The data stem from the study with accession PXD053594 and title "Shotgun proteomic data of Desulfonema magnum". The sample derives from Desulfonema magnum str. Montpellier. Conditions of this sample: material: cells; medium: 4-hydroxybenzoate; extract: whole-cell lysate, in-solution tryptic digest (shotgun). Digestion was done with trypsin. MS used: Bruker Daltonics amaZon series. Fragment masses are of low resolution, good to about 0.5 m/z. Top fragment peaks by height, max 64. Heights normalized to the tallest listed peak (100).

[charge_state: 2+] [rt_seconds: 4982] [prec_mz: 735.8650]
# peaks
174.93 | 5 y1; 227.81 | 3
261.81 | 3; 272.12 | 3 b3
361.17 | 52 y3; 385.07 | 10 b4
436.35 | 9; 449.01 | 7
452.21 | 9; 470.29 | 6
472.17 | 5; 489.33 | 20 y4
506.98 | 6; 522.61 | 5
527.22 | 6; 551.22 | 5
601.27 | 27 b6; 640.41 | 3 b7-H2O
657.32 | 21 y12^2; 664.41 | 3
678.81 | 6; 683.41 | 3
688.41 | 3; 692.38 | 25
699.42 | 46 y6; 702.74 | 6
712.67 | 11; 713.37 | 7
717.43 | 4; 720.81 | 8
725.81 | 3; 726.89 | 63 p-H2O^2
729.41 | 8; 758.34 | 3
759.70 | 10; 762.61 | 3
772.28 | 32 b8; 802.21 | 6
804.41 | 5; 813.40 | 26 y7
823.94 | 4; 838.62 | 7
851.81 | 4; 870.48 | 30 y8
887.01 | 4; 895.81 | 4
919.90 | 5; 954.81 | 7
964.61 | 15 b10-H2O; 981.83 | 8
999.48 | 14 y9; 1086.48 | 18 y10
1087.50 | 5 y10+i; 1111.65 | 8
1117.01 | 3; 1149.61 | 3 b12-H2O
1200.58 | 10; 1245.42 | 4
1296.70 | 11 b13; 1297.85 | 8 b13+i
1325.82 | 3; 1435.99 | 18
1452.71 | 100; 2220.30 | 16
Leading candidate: ASIISEGNPLQGER
Probability: 99%
Modified residues: none
Chemical formula: C61H103N19O23
Share of listed intensity explained: 52%
Backbone bonds with an ion: 10 of 13
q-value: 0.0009
Protein's organism: Desulfonema magnum
Neutral mass: 1469.715 Da
Residues whose order the peaks leave open: A1-S2, P9-L10, G12-E13